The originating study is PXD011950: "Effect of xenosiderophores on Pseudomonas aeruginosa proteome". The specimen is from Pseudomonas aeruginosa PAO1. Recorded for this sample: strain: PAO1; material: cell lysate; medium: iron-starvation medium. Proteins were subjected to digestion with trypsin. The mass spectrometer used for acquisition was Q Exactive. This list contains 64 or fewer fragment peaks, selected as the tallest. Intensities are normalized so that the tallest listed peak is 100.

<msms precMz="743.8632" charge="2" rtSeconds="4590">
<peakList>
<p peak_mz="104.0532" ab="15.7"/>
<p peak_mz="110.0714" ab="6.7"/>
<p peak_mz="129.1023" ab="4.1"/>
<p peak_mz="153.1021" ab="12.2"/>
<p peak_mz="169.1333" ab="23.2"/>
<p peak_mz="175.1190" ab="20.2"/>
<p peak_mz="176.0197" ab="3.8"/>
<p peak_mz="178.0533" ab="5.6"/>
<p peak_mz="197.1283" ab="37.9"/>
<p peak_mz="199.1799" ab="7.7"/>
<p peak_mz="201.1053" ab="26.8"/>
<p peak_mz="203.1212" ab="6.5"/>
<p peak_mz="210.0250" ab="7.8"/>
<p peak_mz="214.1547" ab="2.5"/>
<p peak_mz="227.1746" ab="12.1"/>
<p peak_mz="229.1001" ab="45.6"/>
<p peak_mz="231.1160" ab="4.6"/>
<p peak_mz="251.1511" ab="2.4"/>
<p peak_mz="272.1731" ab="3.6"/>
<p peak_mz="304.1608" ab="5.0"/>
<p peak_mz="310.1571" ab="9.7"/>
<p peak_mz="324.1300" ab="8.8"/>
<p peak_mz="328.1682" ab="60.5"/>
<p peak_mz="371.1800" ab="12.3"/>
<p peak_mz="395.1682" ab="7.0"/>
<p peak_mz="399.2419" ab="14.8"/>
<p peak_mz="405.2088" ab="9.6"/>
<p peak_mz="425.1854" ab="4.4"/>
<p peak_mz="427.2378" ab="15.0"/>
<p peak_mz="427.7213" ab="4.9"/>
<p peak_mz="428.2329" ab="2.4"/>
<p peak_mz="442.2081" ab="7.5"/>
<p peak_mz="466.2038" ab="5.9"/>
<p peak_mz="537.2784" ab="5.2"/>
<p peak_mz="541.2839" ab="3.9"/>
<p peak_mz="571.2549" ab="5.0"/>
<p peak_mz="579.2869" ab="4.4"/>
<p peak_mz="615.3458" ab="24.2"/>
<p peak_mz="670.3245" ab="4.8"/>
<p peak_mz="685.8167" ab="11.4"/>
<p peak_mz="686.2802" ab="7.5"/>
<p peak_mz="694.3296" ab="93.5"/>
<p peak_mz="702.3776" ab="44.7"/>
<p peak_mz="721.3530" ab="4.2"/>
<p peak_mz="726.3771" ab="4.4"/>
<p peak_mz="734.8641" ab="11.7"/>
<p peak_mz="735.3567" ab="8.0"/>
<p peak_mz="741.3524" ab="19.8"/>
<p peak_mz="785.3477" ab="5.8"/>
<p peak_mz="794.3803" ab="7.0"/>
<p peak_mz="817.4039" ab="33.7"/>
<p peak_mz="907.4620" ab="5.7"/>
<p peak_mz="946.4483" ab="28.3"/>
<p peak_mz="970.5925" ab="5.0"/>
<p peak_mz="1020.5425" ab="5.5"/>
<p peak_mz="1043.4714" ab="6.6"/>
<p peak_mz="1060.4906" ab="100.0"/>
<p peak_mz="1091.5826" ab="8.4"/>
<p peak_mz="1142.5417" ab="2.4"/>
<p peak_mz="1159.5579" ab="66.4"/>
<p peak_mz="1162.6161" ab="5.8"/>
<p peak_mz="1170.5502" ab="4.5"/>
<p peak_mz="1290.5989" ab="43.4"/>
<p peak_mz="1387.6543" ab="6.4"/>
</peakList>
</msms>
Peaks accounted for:
175.1190,y1 +R
304.1608,y2 +E
405.2088,y3 +T
615.3458,y5 +PI
702.3776,y6 +S
817.4039,y7 +D
946.4483,y8 +E
1060.4906,y9 +N
1159.5579,y10 +V
1290.5989,y11 +M
1387.6543,y12 +P
694.3296,y12^2
197.1283,b2 +VP
328.1682,b3 +M
427.2378,b4 +V
541.2839,b5 +N
670.3245,b6 +E
785.3477,b7 +D
1043.4714,y9-NH3
1142.5417,y10-NH3
685.8167,y12-NH3^2
310.1571,b3-H2O
169.1333,a2
399.2419,a4
734.8641,precursor-H2O^2
735.3567,precursor-NH3^2
201.1053,int(PM-CO)
203.1212,int(MV-CO)
229.1001,int(PM)
231.1160,int(MV)
442.2081,int(PMVN)
571.2549,int(PMVNE)
686.2802,int(PMVNED)
104.0532,immonium M
Assignment: VPMVNEDSPITER - confident, 99%
Mods: none; Mass error: -1.0 ppm; Share of listed intensity explained: 81%; Bond coverage: 11 of 12; Precursor neutral mass: 1485.712 Da; Order not shown by the fragments: P9-I10
Another precursor seems to contribute: GEHAALLAADGAYAR (2+), giving b3 324.1300, b4 395.1682, b5 466.2038, y5 537.2784, b6 579.2869, y8 794.3803, y9 907.4620, y10 1020.5425, y11 1091.5826, y12 1162.6161